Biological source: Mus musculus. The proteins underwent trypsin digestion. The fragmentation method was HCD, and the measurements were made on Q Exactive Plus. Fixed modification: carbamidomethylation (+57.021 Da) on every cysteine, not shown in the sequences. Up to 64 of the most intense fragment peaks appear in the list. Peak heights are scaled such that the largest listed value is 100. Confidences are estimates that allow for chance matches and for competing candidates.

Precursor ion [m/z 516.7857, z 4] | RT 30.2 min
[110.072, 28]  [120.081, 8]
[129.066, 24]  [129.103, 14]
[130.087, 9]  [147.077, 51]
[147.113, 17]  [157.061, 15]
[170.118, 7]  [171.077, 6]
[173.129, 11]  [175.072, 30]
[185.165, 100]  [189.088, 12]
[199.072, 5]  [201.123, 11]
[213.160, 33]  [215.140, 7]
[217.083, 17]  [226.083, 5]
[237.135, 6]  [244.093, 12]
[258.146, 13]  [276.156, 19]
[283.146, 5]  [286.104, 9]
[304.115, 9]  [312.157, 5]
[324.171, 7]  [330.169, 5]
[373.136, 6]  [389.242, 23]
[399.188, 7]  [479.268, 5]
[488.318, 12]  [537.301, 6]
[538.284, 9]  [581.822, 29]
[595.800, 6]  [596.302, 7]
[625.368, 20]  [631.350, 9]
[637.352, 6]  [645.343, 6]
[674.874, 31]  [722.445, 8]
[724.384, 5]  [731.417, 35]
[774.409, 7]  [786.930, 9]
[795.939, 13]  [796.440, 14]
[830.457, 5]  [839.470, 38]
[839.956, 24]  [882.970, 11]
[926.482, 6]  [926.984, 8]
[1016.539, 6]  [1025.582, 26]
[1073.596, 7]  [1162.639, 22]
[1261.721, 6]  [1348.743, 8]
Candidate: VLSSSEISVHWK(+86.04)HVLEK, 85%
Chemical formula: C94H150N24O28; Calculated mass: 2063.1051 Da; Error: +4.1 ppm; Matched intensity: 73%; Backbone bonds with an ion: 11 of 16; Observed mass: 2063.114 Da
What each peak is: y1 = 147.11 | y2 = 276.16 | y3 = 389.24 | y5 = 625.37 | y7 = 1025.58 | y8 = 1162.64 | y8 2+ = 581.82 | y10 = 1348.74 | y10 2+ = 674.87 | y11 2+ = 731.42 | y12 2+ = 795.94 | y14 2+ = 882.97 | y15 2+ = 926.48 | b2 = 213.16 | y1-H2O = 129.10 | y1-NH3 = 130.09 | y2-H2O = 258.15 | y12-H2O 2+ = 786.93 | y13-H2O 2+ = 830.46 | a2 = 185.17 | internal-SS-CO = 147.08 | internal-SS-H2O = 157.06 | internal-LS-CO = 173.13 | internal-SS = 175.07 | internal-SE-CO = 189.09 | internal-SE-H2O = 199.07 | internal-LS = 201.12 | internal-SE = 217.08 | internal-VH = 237.14 | internal-SSE-H2O = 286.10 | internal-SSE = 304.12 | internal-SEI-H2O = 312.16 | internal-SEI = 330.17 | internal-VHWK(+86.04) = 637.35 | immonium H = 110.07 | y12 2+ iso1 = 796.44 | y15 2+ iso1 = 926.98